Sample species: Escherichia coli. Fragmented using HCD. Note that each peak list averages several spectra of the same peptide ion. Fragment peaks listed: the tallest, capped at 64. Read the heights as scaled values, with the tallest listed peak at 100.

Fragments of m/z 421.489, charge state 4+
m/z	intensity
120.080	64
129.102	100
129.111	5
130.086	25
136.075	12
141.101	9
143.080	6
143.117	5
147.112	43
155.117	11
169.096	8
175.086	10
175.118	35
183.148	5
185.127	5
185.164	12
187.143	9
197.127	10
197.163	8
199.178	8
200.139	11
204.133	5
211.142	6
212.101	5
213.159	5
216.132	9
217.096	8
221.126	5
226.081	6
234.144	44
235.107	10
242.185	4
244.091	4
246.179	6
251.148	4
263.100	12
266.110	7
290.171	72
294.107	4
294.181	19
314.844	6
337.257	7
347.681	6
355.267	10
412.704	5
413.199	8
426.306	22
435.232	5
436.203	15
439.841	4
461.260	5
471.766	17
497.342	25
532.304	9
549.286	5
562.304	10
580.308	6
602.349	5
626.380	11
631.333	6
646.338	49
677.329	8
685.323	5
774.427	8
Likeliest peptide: KLIAAEN(+0.98)PAKPLSDSK
Estimated probability: 99%
Mods: deamidation on N7 | Molecular formula: C74H127N19O25 | Backbone bonds with an ion: 13 of 15 | Taxon: Escherichia coli
Interpreted peaks: 129.102: y(1)-H2O+, 130.086: y(1)-NH3+, 147.112: y(1)+, 175.086: y(3)++, 216.132: y(2)-H2O+, 234.144: y(2)+, 242.185: b(2)+, 314.844: y(9)+++, 337.257: b(3)-H2O+, 355.267: b(3)+, 413.199: internal PLSD, 426.306: b(4)+, 436.203: y(4)+, 471.766: y(9)++, 497.342: b(5)+, 549.286: y(5)+, 626.380: b(6)+, 646.338: y(6)+, 774.427: y(7)+